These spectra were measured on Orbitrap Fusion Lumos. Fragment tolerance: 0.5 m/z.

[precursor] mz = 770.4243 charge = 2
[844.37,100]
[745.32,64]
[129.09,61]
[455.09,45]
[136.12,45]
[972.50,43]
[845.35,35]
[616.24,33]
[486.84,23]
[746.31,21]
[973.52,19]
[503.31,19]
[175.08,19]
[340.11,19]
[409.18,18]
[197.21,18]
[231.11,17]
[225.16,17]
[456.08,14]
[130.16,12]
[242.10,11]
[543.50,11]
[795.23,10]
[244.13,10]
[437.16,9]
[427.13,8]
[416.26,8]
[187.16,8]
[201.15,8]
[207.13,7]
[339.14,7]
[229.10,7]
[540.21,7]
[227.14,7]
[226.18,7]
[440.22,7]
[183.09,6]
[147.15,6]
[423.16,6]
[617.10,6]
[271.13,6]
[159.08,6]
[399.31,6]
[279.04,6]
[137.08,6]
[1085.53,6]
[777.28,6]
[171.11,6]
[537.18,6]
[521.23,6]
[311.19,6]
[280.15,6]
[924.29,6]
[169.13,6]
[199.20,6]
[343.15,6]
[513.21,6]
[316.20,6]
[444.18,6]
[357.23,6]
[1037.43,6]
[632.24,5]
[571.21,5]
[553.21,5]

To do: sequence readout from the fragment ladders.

The uncharged mass of the precursor at m/z 770.4243 (2+) is 1538.834 Da.

Beginning at water plus a proton (19.018), read the y ions from the C-terminus:
y1 175.08: +156.06 = R
y3 416.26: +241.18 = a gap consistent with K/Q + L/I
y4 503.31: +87.05 = S
y5 616.24: +112.93 = L/I
y6 745.32: +129.08 = E
y7 844.37: +99.05 = V
y8 972.50: +128.13 = K/Q
y9 1085.53: +113.03 = L/I
Beyond the last y ion, up to the whole peptide (MH+): 454.31 = an unassigned stretch

b series, reading in from the N-terminus, initial value a proton (1.007):
b2 225.16: +224.15 = a gap consistent with H + S
b3 340.11: +114.95 = D
b4 455.09: +114.98 = D
b 795.23: +340.14 = an unassigned stretch
b 924.29: +129.06 = E
b 1037.43: +113.14 = L/I

That gives [224.15]DDL(K/Q)VELS[241.18]R; these steps do not settle the rest. Mass does not tell L from I, so L stands for either.

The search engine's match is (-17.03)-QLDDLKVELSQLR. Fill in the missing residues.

224.15 Da is (-17.03)-QL, whose residues add up to 224.116.
241.18 Da is QL, whose residues add up to 241.143.
Its calculated mass is 1538.830 Da, and the precursor gives 1538.834.

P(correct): 99%
Fragment matches:
175.08	y1+
207.13	b2-H2O+
225.16	b2+
271.13	y2-NH3+
340.11	b3+
416.26	y3+
427.13	a4+
437.16	b4-H2O+
455.09	b4+
456.08	b4+ isotope
486.84	y8++
503.31	y4+
540.21	a5+
543.50	y9++
616.24	y5+
617.10	y5+ isotope
745.32	y6+
746.31	y6+ isotope
777.28	b7-H2O+
795.23	b7+
844.37	y7+
845.35	y7+ isotope
924.29	b8+
972.50	y8+
973.52	y8+ isotope
1037.43	b9+
1085.53	y9+